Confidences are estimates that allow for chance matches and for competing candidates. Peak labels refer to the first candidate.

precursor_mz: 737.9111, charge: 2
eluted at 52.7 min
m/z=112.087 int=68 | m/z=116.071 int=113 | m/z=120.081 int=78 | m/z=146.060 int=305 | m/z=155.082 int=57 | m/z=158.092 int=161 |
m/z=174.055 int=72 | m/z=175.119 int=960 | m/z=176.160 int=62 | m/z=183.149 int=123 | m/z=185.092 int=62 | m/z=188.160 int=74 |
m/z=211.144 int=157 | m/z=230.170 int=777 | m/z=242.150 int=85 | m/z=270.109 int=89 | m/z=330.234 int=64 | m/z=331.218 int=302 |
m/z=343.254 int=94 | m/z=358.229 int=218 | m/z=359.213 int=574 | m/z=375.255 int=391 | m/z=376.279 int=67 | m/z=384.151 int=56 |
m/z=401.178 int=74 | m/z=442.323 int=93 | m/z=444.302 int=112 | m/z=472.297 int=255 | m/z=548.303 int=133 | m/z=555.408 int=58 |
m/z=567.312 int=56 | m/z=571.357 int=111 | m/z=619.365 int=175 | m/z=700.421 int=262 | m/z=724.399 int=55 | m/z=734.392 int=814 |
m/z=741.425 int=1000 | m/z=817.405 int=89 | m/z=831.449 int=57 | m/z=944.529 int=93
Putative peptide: no reliable match

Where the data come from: The sample was sourced from Mus musculus. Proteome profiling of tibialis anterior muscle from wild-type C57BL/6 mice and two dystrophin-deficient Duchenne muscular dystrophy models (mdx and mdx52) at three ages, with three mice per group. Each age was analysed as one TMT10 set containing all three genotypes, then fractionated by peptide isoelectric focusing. Experimental condition: strain: C57BL/6 background; material: tibialis anterior muscle; health: mixed: healthy and Duchenne muscular dystrophy models; time: 80 weeks of age; multiplexed genotypes: wild type, mdx, mdx52 (3 mice each); fraction: IEF fraction 16. The sample was digested using trypsin. The peptide ions were fragmented by HCD; the mass spectrometer was Q Exactive.